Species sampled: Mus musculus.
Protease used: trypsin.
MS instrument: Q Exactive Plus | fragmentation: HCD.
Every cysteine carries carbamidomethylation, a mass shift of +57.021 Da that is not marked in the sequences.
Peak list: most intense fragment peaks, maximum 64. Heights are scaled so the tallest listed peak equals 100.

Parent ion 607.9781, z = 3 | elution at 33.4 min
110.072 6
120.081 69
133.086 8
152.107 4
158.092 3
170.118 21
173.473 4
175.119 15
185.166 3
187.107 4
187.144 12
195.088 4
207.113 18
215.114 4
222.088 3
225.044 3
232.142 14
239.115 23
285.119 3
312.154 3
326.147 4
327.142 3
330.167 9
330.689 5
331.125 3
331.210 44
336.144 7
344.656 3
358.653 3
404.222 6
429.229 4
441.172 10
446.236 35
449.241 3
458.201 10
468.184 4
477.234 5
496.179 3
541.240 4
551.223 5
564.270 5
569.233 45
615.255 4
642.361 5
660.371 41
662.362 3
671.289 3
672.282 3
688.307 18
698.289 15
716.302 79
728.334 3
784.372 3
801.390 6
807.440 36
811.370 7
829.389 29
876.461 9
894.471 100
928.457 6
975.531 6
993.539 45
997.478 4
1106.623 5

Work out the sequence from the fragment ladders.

Precursor neutral mass is 1820.912 Da (m/z 607.9781, charge state 3+).

For the y series, read from the C-terminus and start from water plus a proton (19.018):
y1 175.119: +156.101 = R
y2 232.142: +57.023 = G
y3 331.210: +99.068 = V
y4 446.236: +115.026 = D
y? 660.371: +214.135 = a gap that may be L/I + T (this step gives no order)
y? 807.440: +147.069 = F
y? 894.471: +87.031 = S
y? 993.539: +99.068 = V
y? 1106.623: +113.084 = L/I
Delta mass, final y ion to intact peptide (MH+): 715.30 = an unassigned stretch

Here is the b series, read from the N-terminus and starting from a proton (1.007):
b2 239.115: +238.108 = a gap that may be H + T (this step gives no order)
b3 326.147: +87.032 = S
b4 441.172: +115.025 = D
b5 569.233: +128.061 = Q
b6 716.302: +147.069 = F
b7 829.389: +113.087 = L/I
b8 928.457: +99.068 = V

These steps get as far as <238.108>SDQFLVSF<214.135>DVGR, leaving the gaps open. L = Leu or Ile.

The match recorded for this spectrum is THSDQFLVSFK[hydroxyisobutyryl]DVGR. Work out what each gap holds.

238.108 = TH (calculated 238.107)
214.135 = K[hydroxyisobutyryl] (calculated 214.132)
Calculated mass 1820.906 Da; observed 1820.912 Da.

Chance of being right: 90%
Peak labels: y1+ 175.119 | y2+ 232.142 | y3+ 331.210 | y4+ 446.236 | y5+ 660.371 | y5++ 330.689 | y6+ 807.440 | y6++ 404.222 | y7+ 894.471 | y8+ 993.539 | y9+ 1106.623 | b2+ 239.115 | b3+ 326.147 | b4+ 441.172 | b5+ 569.233 | b5++ 285.119 | b6+ 716.302 | b6++ 358.653 | b7+ 829.389 | b8+ 928.457 | y1-NH3+ 158.092 | y2-NH3+ 215.114 | y5-H2O+ 642.361 | y7-H2O+ 876.461 | y8-H2O+ 975.531 | b5-H2O+ 551.223 | b6-H2O+ 698.289 | b7-H2O+ 811.370 | b9-H2O+ 997.478 | a5+ 541.240 | a6+ 688.307 | a7+ 801.390 | VS internal 187.107 | K[hydroxyisobutyryl]D internal 330.167 | SDQ internal 331.125 | SFK[hydroxyisobutyryl] internal 449.241 | HSDQ internal 468.184 | FK[hydroxyisobutyryl]D internal 477.234 | SFK[hydroxyisobutyryl]D internal 564.270 | imm H 110.072 | imm F 120.081